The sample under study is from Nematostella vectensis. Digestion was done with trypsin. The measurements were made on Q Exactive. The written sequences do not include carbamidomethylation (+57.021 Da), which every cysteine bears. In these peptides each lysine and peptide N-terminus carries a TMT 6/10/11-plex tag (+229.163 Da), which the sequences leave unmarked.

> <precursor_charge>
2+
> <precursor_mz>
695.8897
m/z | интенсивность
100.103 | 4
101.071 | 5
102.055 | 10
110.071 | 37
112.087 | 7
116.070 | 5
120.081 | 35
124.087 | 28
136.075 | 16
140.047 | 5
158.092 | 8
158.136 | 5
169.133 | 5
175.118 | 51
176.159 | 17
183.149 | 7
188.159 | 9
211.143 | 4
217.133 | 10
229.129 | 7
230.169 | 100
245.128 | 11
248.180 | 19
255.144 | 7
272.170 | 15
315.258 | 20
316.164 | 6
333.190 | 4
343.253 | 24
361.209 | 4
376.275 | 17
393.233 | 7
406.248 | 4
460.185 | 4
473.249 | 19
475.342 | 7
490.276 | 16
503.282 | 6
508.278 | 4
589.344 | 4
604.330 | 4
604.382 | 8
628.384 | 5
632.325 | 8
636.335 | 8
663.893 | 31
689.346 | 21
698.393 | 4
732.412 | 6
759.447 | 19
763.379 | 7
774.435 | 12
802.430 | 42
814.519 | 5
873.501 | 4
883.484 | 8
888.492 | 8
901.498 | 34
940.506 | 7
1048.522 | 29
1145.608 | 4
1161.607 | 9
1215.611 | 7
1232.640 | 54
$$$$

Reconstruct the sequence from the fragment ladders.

A precursor at m/z 695.8897 with charge 2+ means a neutral mass of 1389.765 Da.

Reading from the C-terminal end, the y series starts at water plus a proton (19.018):
y1 175.118: +156.100 = R
y ion 490.276: +315.158 = residues not identified by this step
y ion 589.344: +99.068 = V
y ion 759.447: +170.103 = a mass that would fit A + V, or G + L/I
y ion 888.492: +129.045 = E
y ion 1048.522: +160.030 = C(+57.02)
Subtracting the last y ion from MH+: 342.25 = L/I with the terminal +229.16

b ladder, read from the N-terminal end, beginning with a proton (1.007):
b1 343.253: +342.246 = L/I with the terminal +229.16
b2 503.282: +160.029 = C(+57.02)
b3 632.325: +129.043 = E
b4 689.346: +57.021 = G
b5 802.430: +113.084 = L/I
b6 901.498: +99.068 = V
b8 1145.608: +244.110 = a mass that would fit F + P, or L/I + M
MH+ minus water minus the last b ion: 227.15 = a mass that would fit A + R

b 1145.608 plus y 175.118 differs from the neutral mass plus two protons by 71.05 = A

From these steps alone: LCEGLV[244.110]AR. Read L as L or I.

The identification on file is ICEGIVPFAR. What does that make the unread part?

- PF: calculated 244.121, observed 244.110
Calculated mass 1389.764 Da; observed 1389.765 Da.

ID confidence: secure, 99%
Annotated peaks: [(230.169, "cleaved tag"), (175.118, "y1"), (802.430, "b5"), (120.081, "Imm-F"), (901.498, "b6"), (1048.522, "y9"), (343.253, "b1"), (689.346, "b4"), (315.258, "a1"), (759.447, "y7"), (473.249, "y4-NH3"), (490.276, "y4"), (774.435, "a5"), (245.128, "internal-PF"), (102.055, "Imm-E"), (217.133, "internal-PF-CO"), (883.484, "b6-H2O"), (888.492, "y8"), (158.092, "y1-NH3"), (632.325, "b3"), (112.087, "Imm-R-NH3"), (229.129, "y2-NH3"), (503.282, "b2"), (316.164, "internal-PFA"), (604.330, "a3"), (589.344, "y5"), (873.501, "a6"), (1145.608, "b8"), (460.185, "internal-CEGI")]